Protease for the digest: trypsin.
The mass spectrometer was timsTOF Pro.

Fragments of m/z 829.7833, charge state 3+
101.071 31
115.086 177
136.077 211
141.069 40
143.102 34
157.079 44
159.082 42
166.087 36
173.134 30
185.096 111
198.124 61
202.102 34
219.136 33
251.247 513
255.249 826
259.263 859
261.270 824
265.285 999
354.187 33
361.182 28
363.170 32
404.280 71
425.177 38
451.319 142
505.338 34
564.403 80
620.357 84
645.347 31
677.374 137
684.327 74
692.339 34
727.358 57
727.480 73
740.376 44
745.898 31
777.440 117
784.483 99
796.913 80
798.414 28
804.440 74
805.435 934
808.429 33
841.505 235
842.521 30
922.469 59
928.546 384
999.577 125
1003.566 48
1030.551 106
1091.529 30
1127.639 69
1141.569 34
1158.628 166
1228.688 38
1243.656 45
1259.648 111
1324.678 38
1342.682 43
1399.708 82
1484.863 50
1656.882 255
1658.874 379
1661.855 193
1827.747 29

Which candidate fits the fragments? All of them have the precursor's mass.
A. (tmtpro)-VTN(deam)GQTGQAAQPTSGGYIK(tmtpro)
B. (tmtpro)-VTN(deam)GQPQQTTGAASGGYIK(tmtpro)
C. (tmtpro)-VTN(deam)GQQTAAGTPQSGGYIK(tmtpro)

Option B, (tmtpro)-VTN(deam)GQPQQTTGAASGGYIK(tmtpro).

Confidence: 0.98
Peak assignments: [(101.071, "imm(Q)"), (136.077, "imm(Y)"), (404.280, "b1"), (451.319, "y1"), (505.338, "b2"), (564.403, "y2"), (620.357, "b3"), (677.374, "b4"), (727.480, "y3"), (777.440, "a5"), (784.483, "y4"), (805.435, "b5"), (841.505, "y5"), (928.546, "y6"), (999.577, "y7"), (1030.551, "b7"), (1127.639, "y9"), (1141.569, "b8-NH3"), (1158.628, "b8"), (1228.688, "y10"), (1259.648, "b9"), (1342.682, "b10-H2O"), (1399.708, "b11-H2O")]